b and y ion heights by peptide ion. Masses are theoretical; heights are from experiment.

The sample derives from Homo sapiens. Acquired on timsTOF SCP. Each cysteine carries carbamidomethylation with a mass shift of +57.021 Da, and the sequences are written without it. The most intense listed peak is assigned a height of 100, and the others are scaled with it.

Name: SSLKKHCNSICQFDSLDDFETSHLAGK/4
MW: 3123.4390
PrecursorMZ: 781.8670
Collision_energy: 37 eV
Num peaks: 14
388.26 67 y4
478.24 30 b8^2
521.76 47 b9^2
525.31 34 y5
544.35 27 b5
552.77 61 y10^2
578.30 100 b10^2
681.40 21 b6
710.34 65 y13^2
713.39 44 y7
795.88 38 b13^2
896.91 59 b15^2
1155.59 18 b10
1219.56 49 y11

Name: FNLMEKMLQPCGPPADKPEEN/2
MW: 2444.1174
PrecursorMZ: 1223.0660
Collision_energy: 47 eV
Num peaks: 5
488.20 100 y4
506.24 95 b4
616.29 84 y5
731.32 75 y6
1007.51 60 b8

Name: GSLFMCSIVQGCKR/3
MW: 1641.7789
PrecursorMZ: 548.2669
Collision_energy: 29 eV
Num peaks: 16
258.14 22 b3
303.21 41 y2
405.21 30 b4
430.74 14 y7^2
463.24 56 y3
474.26 54 y8^2
520.27 27 y4
554.27 74 y9^2
619.79 45 y10^2
648.32 100 y5
693.33 49 y11^2
747.39 57 y6
749.87 30 y12^2
860.48 36 y7
947.51 6 y8
1107.54 12 y9

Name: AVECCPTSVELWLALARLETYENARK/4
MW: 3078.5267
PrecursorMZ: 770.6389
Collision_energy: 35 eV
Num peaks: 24
300.16 19 b3
374.25 25 y3
390.70 40 y6^2
460.19 26 b4
488.29 25 y4
505.75 24 y8^2
617.34 7 y5
620.22 25 b5
640.34 23 y10^2
675.86 33 y11^2
717.27 14 b6
732.40 19 y12^2
767.92 100 y13^2
780.40 17 y6
818.32 16 b7
824.46 22 y14^2
881.45 26 y7
905.35 8 b8
917.50 72 y15^2
974.04 10 y16^2
1010.49 13 y8
1038.57 22 y17^2
1133.46 20 b10
1246.54 18 b11

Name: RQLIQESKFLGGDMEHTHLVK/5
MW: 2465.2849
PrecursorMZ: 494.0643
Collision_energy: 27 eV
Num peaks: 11
285.17 71 b2
398.25 64 b3
497.76 88 y8^2
511.34 78 b4
565.82 88 b9^2
612.30 100 y11^2
639.39 72 b5
668.84 27 y12^2
742.37 49 y13^2
768.44 46 b6
863.47 12 y7

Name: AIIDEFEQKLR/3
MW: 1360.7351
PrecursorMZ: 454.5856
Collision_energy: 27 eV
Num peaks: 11
288.20 47 y2
416.30 52 y3
475.26 35 y7^2
532.77 46 y8^2
542.28 50 b5
544.36 92 y4
589.31 73 y9^2
673.40 48 y5
820.47 100 y6
949.51 40 y7
1064.54 22 y8

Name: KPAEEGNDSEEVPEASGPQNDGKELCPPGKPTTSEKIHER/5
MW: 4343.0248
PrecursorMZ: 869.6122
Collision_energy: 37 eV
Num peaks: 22
297.19 56 b3
304.16 63 y2
421.19 60 b8^2
426.23 53 b4
441.22 17 y3
464.70 100 b9^2
529.23 94 b10^2
554.30 40 y4
555.28 40 b5
593.75 52 b11^2
612.30 34 b6
643.28 59 b12^2
682.40 18 y5
788.93 76 y14^2
791.85 54 b15^2
841.37 40 b8
868.94 66 y15^2
912.40 90 b18^2
1057.44 51 b10
1186.49 46 b11
1197.62 49 y10
1285.55 37 b12

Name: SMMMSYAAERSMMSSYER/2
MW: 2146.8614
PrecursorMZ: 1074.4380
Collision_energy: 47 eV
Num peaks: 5
304.16 63 y2
350.12 100 b3
481.16 76 b4
568.19 51 b5
802.29 54 b7

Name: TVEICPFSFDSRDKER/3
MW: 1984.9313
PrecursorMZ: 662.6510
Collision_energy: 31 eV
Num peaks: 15
201.12 49 b2
304.16 7 y2
330.17 100 b3
432.26 25 y3
443.25 66 b4
547.28 8 y4
570.28 59 y9^2
603.28 73 b5
643.81 30 y10^2
692.34 89 y11^2
772.35 57 y12^2
790.42 9 y6
828.89 66 y13^2
847.40 51 b7
893.41 76 y14^2